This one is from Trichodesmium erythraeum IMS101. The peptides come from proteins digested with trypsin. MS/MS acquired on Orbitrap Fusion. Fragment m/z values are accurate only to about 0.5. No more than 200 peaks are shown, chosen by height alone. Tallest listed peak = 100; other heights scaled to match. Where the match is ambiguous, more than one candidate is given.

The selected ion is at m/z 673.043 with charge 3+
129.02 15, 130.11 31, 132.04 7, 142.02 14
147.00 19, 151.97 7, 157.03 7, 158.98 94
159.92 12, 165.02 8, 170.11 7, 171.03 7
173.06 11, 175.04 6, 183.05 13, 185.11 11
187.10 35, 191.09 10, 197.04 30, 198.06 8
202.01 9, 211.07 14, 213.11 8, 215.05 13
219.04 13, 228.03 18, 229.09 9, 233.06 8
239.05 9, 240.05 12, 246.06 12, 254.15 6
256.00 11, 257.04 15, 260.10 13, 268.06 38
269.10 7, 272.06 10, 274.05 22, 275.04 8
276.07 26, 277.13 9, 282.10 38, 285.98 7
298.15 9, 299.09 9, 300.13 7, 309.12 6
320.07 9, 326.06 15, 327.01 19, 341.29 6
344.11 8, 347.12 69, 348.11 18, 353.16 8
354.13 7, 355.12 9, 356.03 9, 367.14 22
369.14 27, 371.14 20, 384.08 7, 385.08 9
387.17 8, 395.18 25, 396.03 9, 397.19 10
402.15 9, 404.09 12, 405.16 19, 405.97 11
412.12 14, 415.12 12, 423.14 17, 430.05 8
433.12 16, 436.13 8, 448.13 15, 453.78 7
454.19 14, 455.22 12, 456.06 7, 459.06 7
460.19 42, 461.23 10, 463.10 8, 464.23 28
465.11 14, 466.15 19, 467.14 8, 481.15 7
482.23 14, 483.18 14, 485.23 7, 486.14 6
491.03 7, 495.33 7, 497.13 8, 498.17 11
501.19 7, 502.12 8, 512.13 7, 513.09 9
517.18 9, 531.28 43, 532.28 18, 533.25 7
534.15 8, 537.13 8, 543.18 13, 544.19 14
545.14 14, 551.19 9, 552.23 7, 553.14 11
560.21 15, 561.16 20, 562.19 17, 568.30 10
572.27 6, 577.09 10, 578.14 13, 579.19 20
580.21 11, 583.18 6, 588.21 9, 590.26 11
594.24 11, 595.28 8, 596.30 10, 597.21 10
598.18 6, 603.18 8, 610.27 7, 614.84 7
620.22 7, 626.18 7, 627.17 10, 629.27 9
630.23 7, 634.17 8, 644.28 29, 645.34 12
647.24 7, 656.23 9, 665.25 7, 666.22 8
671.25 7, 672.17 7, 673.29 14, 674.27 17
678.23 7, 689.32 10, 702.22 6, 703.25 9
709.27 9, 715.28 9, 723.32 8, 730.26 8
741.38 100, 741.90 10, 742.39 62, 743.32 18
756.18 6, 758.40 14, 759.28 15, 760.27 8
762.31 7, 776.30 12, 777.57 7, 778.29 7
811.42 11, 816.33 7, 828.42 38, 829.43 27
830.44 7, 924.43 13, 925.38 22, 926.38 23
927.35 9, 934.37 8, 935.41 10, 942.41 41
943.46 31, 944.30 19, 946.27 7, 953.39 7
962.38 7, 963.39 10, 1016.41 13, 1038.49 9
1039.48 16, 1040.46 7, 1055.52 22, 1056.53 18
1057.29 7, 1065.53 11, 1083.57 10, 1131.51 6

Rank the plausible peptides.
LTAFQQSWLNSPLAISLK (confidence 99%)

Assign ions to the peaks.
741.38 y7
158.98 W immonium
347.12 y3
531.28 y5
460.19 y4
942.41 y9
268.06 b3-H2O
828.42 y8
187.10 a2
943.46 y9 M+1
197.04 b2-H2O
644.28 y6
1055.52 y10
561.16 b5
147.00 y1
1056.53 y10 M+1
532.28 y5 M+1
433.12 b4
759.28 b7-NH3
129.02 y1-H2O
544.19 b5-NH3
215.05 b2
260.10 y2
543.18 b5-H2O
645.34 y6 M+1
776.30 b7
811.42 y8-NH3
689.32 b6
461.23 y4 M+1
723.32 y7-H2O
760.27 b7-NH3 M+1
962.38 b8
285.98 b3

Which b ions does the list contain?
b2, b3, b4, b5, b6, b7 and b8.

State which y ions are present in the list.
y1, y2, y3, y4, y5, y6, y7, y8, y9 and y10.

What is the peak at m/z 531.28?
m/z: 531.28 | Ion: y5 | Description: the last 5 residues (AISLK), charge 1+

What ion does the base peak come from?
The m/z 741.38 peak is y7, meaning the last 7 residues (PLAISLK), charge 1+.